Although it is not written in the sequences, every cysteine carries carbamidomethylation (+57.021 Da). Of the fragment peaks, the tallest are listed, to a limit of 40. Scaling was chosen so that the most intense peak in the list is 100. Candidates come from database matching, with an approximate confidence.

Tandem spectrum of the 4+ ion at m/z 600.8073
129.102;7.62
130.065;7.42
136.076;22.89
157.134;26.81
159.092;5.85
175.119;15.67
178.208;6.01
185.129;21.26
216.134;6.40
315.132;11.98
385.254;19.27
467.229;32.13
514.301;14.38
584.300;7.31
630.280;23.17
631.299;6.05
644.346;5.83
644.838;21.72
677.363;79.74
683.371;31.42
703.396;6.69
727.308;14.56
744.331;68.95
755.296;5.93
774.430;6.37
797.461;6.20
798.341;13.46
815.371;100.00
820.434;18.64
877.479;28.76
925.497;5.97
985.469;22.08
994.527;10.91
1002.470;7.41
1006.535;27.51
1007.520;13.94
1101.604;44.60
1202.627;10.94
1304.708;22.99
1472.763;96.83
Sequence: AIASKPDHPLAWQGLANYYER
Posterior probability: 99%
Mods: none; Molecular formula: C110H162N30O31; Precursor error: -0.9 ppm; Share of listed intensity explained: 63%; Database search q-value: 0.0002; Protein match: Tetratricopeptide repeat protein 37 (LOC113507019, A0A7E5WZQ4); Location: 61-81; Order not shown by the fragments: A1-I2, A3-D7, P9-A11, Y19-E20
What each peak is: 175.119 y1+; 467.229 y3+; 630.280 y4+; 744.331 y5+; 815.371 y6+; 985.469 y8+; 185.129 b2+; 683.371 b7+; 820.434 b8+; 1101.604 b11+; 644.346 b12++; 1472.763 b14+; 727.308 y5-NH3+; 798.341 y6-NH3+; 157.134 a2+; 216.134 int. SK; 136.076 immonium Y; 159.092 immonium W

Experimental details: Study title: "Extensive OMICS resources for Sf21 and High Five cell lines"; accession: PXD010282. Organisms in this study: Spodoptera frugiperda and Trichoplusia ni. Sample details: strain: High Five; material: cells; extract: tryptic peptides, high pH reversed-phase prefractionated; method: MaxQuant Andromeda peak list, HCD FTMS. Enzymatic digestion was performed using trypsin. Peaks come from MaxQuant's processed lists, in which most multiply charged fragments are given as 1+.